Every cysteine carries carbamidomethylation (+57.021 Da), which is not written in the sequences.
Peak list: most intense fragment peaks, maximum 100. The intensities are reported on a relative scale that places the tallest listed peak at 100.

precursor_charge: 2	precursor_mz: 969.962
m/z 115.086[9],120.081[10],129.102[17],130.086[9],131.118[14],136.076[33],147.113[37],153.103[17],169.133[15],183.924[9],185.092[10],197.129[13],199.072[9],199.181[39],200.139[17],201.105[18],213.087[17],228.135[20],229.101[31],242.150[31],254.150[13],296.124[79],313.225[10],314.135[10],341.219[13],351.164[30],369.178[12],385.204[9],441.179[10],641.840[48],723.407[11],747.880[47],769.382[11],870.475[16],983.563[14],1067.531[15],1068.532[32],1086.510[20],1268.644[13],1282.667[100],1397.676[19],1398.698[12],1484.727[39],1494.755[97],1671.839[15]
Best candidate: ESPMPDPSDLFTNVYVK
Probability: 0.99
Molecular formula: C87H131N19O29S
Bonds covered: 7 of 16
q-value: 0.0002
From protein: Pyruvate dehydrogenase E1 component subunit alpha (LOC101258551, A0A3Q7FWL2)
Protein's organism: Solanum lycopersicum
Peak identities: Imm-F 120.081, y1-H2O+ 129.102, y1-NH3+ 130.086, Imm-Y 136.076, y1+ 147.113, int. SP 185.092, b2-H2O+ 199.072, int. PM-CO 201.105, int. PD 213.087, int. PM 229.101, b3-H2O+ 296.124, b3+ 314.135, int. PMPD 441.179, y11++ 641.840, y6+ 723.407, y13++ 747.880, y7+ 870.475, y8+ 983.563, y11+ 1282.667, y13+ 1494.755

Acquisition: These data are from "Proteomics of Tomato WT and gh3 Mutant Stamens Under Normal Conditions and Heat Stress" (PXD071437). The sample analysed here came from Solanum lycopersicum. Experimental condition: strain: Micro-Tom; material: stamens from 10 mm floral buds. The sample was digested using trypsin. Recorded on Q Exactive.